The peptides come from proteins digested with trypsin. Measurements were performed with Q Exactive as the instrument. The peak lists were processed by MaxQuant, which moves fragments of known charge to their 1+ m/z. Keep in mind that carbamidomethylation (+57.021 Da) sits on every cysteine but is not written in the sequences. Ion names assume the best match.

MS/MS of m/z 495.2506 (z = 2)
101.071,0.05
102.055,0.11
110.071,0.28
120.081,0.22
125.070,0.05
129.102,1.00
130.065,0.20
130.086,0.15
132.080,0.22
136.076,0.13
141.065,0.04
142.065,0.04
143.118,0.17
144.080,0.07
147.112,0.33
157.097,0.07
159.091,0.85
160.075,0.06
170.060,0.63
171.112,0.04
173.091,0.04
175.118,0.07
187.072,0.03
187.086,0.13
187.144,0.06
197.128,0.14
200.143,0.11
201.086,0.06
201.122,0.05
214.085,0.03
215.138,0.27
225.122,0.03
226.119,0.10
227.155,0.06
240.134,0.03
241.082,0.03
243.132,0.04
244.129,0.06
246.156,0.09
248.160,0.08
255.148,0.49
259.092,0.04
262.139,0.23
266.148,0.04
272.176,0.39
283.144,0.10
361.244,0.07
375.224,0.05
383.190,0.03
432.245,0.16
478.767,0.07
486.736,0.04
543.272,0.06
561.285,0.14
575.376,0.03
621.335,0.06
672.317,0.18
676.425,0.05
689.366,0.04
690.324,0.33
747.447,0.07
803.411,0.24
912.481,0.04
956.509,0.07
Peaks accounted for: 102.055 imm. E, 129.102 y1-H2O, 130.086 y1-NH3, 147.112 y1, 159.091 imm. W, 244.129 y2-H2O, 262.139 y2, 272.176 a2, 375.224 y3, 432.245 y4, 486.736 parent-NH3^2, 543.272 y5-H2O, 561.285 y5, 672.317 y6-H2O, 690.324 y6, 803.411 y7
First choice: WLEEGLDK
Reliability: 99%
Close rivals: none
Mods: none; Molecular formula: C45H68N10O15; Calculated monoisotopic mass: 988.4866 Da; Precursor mass error: +0.1 ppm; Intensity explained: 47%; Bond coverage: 7 of 7; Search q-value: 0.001